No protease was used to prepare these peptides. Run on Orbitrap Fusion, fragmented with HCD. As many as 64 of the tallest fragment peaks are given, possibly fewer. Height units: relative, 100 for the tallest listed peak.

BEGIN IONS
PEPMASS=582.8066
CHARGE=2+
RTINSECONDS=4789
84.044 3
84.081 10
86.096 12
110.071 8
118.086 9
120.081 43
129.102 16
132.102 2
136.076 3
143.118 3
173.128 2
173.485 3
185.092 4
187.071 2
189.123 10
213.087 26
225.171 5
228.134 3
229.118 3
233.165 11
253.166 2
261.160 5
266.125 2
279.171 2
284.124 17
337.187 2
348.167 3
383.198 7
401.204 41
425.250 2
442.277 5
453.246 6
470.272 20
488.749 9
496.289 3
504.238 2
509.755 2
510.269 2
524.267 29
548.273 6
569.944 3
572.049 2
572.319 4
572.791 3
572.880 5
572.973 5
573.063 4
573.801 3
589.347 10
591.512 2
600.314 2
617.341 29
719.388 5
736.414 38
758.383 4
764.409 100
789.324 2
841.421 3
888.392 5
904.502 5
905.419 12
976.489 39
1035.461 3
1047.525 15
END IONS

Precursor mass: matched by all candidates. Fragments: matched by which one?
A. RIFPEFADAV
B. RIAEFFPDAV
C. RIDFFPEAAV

The answer is B. Matched b and y ions per candidate: 6 for A, 11 for B and 6 for C.

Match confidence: 99%
Annotation: {"764.409": "b_6+", "120.081": "imm. F", "401.204": "y_4+", "976.489": "b_8+", "736.414": "a_6+", "617.341": "b_5+", "524.267": "b_9++", "213.087": "PD internal", "470.272": "b_4+", "284.124": "PDA internal", "1047.525": "b_9+", "86.096": "imm. L/I", "589.347": "a_5+", "189.123": "y_2+", "118.086": "y_1+", "488.749": "b_8++", "548.273": "y_5+", "453.246": "b_4-NH3+", "442.277": "a_4+", "185.092": "PD-CO internal", "84.044": "imm. E-H2O", "573.801": "parent-H2O++", "253.166": "b_2-NH3+", "600.314": "b_5-NH3+", "187.071": "DA internal"}